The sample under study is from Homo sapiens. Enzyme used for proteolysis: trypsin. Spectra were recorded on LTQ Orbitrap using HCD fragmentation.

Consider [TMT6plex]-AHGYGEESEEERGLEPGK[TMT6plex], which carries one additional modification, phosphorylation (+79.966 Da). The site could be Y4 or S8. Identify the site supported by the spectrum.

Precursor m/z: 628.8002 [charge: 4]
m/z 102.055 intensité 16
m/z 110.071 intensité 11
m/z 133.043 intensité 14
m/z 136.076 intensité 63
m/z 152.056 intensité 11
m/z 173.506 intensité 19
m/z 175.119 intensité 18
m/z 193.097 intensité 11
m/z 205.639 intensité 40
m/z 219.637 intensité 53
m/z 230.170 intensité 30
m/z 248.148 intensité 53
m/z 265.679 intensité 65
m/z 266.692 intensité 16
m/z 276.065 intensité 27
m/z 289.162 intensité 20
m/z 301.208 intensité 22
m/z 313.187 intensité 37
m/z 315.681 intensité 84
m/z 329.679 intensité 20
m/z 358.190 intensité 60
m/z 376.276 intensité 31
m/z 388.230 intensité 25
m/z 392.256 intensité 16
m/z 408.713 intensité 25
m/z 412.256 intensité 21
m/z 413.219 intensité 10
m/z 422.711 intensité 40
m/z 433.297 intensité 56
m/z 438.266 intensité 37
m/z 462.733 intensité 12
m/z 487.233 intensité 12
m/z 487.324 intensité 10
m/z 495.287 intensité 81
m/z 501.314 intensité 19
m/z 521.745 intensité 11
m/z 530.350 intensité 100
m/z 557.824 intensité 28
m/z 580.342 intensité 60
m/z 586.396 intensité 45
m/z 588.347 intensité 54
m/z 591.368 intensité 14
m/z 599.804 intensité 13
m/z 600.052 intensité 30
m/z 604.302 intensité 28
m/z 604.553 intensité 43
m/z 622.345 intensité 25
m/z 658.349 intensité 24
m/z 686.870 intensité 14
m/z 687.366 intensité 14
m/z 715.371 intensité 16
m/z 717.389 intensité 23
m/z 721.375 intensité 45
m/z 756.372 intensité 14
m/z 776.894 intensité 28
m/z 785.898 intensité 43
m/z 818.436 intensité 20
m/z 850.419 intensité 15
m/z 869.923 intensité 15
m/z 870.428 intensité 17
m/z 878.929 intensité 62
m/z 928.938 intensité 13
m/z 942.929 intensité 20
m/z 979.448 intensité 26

Modified at S8: [TMT6plex]-AHGYGEES[Phospho]EEERGLEPGK[TMT6plex]. The site that agrees with b5++ at 358.190, b6++ at 422.711 and b4 at 658.349 is S8 and not Y4.

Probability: 99%
Ions assigned: 102.06 -> E immonium, 110.07 -> H immonium, 136.08 -> Y immonium, 219.64 -> b2++, 230.17 -> cleaved tag, 248.15 -> b3++, 265.68 -> y3++, 301.21 -> b1, 329.68 -> b4++, 358.19 -> b5++, 376.28 -> y1, 422.71 -> b6++, 433.30 -> y2, 438.27 -> b2, 487.23 -> b7++, 495.29 -> b3, 521.75 -> b8-H3PO4++, 530.35 -> y3, 557.82 -> y8++, 604.30 -> parent-H3PO4++++, 604.55 -> parent-H3PO4++++ 13C, 622.35 -> y9++, 658.35 -> b4, 686.87 -> y10++, 687.37 -> y10++ 13C, 715.37 -> b5, 721.38 -> y11-H3PO4++, 785.90 -> y12-H3PO4++, 850.42 -> y13-H3PO4++, 878.93 -> y14-H3PO4++, 942.93 -> b15-H3PO4++